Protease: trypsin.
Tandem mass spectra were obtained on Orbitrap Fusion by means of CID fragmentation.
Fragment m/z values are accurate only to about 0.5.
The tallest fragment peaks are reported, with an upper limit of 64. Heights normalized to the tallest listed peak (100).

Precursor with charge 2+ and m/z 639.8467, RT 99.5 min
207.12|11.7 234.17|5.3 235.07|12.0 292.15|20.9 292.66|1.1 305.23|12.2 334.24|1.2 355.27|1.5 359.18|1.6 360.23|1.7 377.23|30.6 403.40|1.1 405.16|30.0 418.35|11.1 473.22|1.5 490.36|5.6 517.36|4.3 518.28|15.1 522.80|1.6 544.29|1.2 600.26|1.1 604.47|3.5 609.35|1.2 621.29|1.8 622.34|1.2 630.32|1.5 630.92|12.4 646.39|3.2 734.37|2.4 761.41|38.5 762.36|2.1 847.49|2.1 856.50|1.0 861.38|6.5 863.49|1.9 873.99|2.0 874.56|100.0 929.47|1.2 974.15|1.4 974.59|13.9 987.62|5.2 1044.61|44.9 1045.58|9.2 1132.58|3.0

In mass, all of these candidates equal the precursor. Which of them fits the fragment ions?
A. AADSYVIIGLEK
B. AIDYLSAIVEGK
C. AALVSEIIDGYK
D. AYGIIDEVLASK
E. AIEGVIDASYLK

Answer: D
How many b and y ions does each candidate match? 2 for A, 5 for B, 3 for C, 18 for D and 4 for E.

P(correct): 0.99
Ions assigned: 234.17 = y2, 305.23 = y3, 418.35 = y4, 517.36 = y5, 646.39 = y6, 761.41 = y7, 874.56 = y8, 987.62 = y9, 1044.61 = y10, 604.47 = y11++, 235.07 = b2, 292.15 = b3, 405.16 = b4, 518.28 = b5, 762.36 = b7, 861.38 = b8, 974.59 = b9, 1045.58 = b10, 1132.58 = b11, 856.50 = y8-H2O, 207.12 = a2, 377.23 = a4, 490.36 = a5, 734.37 = a7, 630.92 = precursor-H2O++